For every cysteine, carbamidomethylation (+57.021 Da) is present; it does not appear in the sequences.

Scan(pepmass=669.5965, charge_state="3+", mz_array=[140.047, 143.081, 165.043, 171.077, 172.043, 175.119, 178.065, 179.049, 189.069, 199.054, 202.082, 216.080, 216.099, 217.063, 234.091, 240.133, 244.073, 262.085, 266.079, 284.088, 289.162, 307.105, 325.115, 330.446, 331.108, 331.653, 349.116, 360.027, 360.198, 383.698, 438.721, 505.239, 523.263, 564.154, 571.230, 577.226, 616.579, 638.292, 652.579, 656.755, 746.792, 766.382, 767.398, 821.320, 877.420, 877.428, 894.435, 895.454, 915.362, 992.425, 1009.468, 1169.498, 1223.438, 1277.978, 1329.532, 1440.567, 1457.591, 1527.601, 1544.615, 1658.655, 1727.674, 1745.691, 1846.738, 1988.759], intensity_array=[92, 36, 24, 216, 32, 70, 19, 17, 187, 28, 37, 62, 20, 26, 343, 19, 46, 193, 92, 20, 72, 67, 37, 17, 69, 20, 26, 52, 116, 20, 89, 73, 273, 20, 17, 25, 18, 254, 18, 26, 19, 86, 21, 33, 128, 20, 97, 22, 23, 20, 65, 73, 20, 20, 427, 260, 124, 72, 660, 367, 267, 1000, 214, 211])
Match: CTQECGKNCTSMACTAK (60%); other (40%)
Observed mass: 2005.768 Da
Matched peaks: a2 234.091 | b2-H2O 244.073 | b2 262.085 | internal-CTS-H2O 331.108 | internal-CTS 349.116 | y16-NH3++ 915.362 | y15-H2O 1727.674 | y15 1745.691 | y16 1846.738

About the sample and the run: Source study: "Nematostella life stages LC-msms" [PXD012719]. Source species: Nematostella vectensis. Peptides were generated by digestion with trypsin. The measurements were made on Q Exactive. Note that fragments of known charge are reported as if singly charged.